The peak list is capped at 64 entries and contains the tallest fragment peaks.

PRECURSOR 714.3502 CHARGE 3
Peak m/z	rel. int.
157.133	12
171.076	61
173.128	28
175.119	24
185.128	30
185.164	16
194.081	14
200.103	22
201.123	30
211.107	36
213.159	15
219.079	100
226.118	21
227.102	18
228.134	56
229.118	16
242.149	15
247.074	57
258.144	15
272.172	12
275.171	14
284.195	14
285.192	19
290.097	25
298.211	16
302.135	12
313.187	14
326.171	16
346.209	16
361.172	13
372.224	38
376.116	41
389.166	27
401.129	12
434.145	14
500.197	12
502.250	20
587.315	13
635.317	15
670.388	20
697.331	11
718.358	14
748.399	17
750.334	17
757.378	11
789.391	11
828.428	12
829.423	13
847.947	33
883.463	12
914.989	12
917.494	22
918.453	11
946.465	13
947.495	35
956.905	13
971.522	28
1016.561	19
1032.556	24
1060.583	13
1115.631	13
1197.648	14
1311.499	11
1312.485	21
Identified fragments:
- 275.17: y2
- 346.21: y3
- 748.40: y7
- 947.50: y9
- 1060.58: y10
- 1197.65: y11
- 847.95: y16++
- 883.46: y17++
- 247.07: b2
- 376.12: b3
- 697.33: b13++
- 258.14: y2-NH3
- 219.08: a2
- 313.19: IAQ internal
- 326.17: PEV internal
- 635.32: PEVTAH internal
Proposed peptides:
  DMEAPEVTAHIAQSMALAQK [0.90]
Modifications: none
Precursor mass error: -0.2 ppm
Backbone bonds with an ion: 9 of 19
Source protein: 27kDa outer membrane protein (SPOA0362, Q5LKL9)
Neutral mass: 2140.029 Da
Stretches of unproven order: D1-M2, P5-A9, A12-Q13, S14-L17, Q19-K20

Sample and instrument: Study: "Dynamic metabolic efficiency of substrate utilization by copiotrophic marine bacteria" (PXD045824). The study covers Alteromonas macleodii and Ruegeria pomeroyi DSS-3. Conditions of this sample: strain: DSS-3; material: cells; medium: acetate. Proteolytic enzyme: trypsin. Acquisition was done on Orbitrap Fusion.